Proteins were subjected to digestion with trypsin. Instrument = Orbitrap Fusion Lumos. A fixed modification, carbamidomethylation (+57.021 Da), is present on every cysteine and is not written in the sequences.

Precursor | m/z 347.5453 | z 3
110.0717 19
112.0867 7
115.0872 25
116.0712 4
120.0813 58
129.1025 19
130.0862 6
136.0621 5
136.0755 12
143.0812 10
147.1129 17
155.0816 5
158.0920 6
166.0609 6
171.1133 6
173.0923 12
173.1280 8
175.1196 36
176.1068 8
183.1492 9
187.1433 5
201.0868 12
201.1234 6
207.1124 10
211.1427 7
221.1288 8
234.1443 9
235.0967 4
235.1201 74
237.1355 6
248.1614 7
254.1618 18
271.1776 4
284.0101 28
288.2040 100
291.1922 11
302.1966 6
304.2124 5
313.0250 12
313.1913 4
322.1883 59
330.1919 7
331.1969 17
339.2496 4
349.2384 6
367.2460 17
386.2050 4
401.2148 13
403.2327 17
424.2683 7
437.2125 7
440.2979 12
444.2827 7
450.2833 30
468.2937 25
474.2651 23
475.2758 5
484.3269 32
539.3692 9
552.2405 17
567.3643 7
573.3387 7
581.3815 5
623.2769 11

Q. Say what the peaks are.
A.
y2+: 288.2040
y1+: 175.1196
b4-H2O+: 450.2833
b4+: 468.2937
y4+: 474.2651
b2+: 254.1618
y3+: 403.2327
b3+: 367.2460
a4+: 440.2979
a5+: 539.3692
y5+: 573.3387
b5+: 567.3643
Imm-R-NH3: 112.0867
b3-H2O+: 349.2384
y1-NH3+: 158.0920
b2-NH3+: 237.1355
a3+: 339.2496
y3-NH3+: 386.2050
y2-NH3+: 271.1776

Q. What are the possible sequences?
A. RPLTVADIR
Reliability: 99%

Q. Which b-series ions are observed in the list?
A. b2, b3, b4 and b5.